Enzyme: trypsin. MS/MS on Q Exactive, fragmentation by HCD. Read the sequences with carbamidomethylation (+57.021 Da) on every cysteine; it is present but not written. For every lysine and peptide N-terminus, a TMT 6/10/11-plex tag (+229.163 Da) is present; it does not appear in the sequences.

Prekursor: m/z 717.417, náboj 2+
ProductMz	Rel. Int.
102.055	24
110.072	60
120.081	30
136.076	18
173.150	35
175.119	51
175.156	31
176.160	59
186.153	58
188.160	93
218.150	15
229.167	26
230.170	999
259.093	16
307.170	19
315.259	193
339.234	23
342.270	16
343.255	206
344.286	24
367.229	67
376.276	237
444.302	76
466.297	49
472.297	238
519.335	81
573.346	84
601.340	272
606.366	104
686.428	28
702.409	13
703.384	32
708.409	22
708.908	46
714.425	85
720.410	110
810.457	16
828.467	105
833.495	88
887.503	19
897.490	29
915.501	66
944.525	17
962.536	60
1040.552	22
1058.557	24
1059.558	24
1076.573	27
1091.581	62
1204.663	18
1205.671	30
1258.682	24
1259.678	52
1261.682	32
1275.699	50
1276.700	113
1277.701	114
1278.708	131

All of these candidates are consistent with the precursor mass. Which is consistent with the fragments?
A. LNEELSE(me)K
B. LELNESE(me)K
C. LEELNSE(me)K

C, which is LEELNSE(me)K.

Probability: 90%
Interpreted peaks: imm(E) at 102.055, intact tag at 230.170, int EE at 259.093, a1 at 315.259, b1 at 343.255, y1 at 376.276, a2 at 444.302, b2 at 472.297, y2 at 519.335, a3 at 573.346, b3 at 601.340, y3 at 606.366, a4 at 686.428, y4-NH3 at 703.384, parent-H2O++ at 708.409, parent-NH3++ at 708.908, b4 at 714.425, y4 at 720.410, b5-H2O at 810.457, b5 at 828.467, y5 at 833.495, a6 at 887.503, b6-H2O at 897.490, b6 at 915.501, y6-H2O at 944.525, y6 at 962.536, b7-H2O at 1040.552, b7 at 1058.557, b7 isotope at 1059.558, y7 at 1091.581